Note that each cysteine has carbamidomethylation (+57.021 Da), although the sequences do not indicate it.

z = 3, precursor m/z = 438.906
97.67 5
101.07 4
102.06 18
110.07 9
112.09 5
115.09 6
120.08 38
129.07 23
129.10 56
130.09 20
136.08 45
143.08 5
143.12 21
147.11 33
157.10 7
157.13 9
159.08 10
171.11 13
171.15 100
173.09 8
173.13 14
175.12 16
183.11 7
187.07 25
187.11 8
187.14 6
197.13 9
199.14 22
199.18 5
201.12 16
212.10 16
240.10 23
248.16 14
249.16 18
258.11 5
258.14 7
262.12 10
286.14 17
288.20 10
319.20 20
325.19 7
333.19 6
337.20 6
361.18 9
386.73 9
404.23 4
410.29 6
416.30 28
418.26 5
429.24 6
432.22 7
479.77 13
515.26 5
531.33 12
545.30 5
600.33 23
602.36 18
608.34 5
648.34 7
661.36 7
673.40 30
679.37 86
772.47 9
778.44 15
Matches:
1) EQVGEVAAN(+0.98)IRK (confident, 99%)
Theoretical neutral mass: 1313.6939 Da; Matched intensity: 30%; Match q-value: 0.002; Precursor neutral mass: 1313.696 Da; Order not fixed by the main ion series: E1-Q2, G4-E5, I10-R11
Annotation: 101.07 is imm. Q, 102.06 is a1, 112.09 is imm. R-17, 129.10 is y1-18, 130.09 is y1-17, 147.11 is y1, 240.10 is b2-18, 258.11 is b2, 286.14 is int(VGE), 337.20 is y6^2, 386.73 is y7^2, 416.30 is y3, 479.77 is y9^2, 531.33 is y4, 602.36 is y5, 673.40 is y6, 772.47 is y7

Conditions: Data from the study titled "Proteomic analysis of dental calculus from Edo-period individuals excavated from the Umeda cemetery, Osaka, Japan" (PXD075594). Recorded for this sample: organism: Homo sapiens; material: dental calculus (archaeological). For digestion, trypsin was used. The peptide ions were fragmented by HCD; the mass spectrometer was Q Exactive Plus.